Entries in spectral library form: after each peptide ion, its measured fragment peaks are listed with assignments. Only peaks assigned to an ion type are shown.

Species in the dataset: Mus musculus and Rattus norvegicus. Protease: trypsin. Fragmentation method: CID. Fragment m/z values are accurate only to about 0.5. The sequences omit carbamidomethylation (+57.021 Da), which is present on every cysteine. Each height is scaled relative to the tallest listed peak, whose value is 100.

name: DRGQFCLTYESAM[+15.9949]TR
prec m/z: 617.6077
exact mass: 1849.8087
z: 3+
# m/z	Height	assignment
276.1	7	y2
423.2	14	y3
439.3	14	b7++ or b4-H2O
480.8	31	b8-H2O++
487.8	21	y8++
489.6	46	b8++
494.3	38	y4
544.4	10	y9++
562.4	80	b9-H2O++
571.2	26	b9++
581.3	100	y5
582.4	34	y5 isotope
679.2	32	b11++
692.3	17	y6-H2O
710.3	75	y6
711.2	23	y6 isotope
764.3	10	b6
788.3	15	b13++
873.4	41	y7
874.4	10	y7 isotope
877.3	31	b7
878.4	8	b7 isotope
978.5	18	b8
979.6	8	b8 isotope
1087.5	7	y9
Confidence: firm

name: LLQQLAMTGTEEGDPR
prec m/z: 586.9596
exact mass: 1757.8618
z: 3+
# m/z	Height	assignment
272.2	65	y2
355.2	7	b3
444.2	16	y4
596.4	10	b5
649.4	12	b6-H2O or b12-H2O++
658.4	8	b12++
667.4	25	b6
668.5	5	b6 isotope
702.3	9	y6
735.4	100	b14-H2O++
744.5	10	b14++
757.8	12	y14-H2O++
798.5	18	b7
803.4	7	y7
899.4	4	b8
Confidence: firm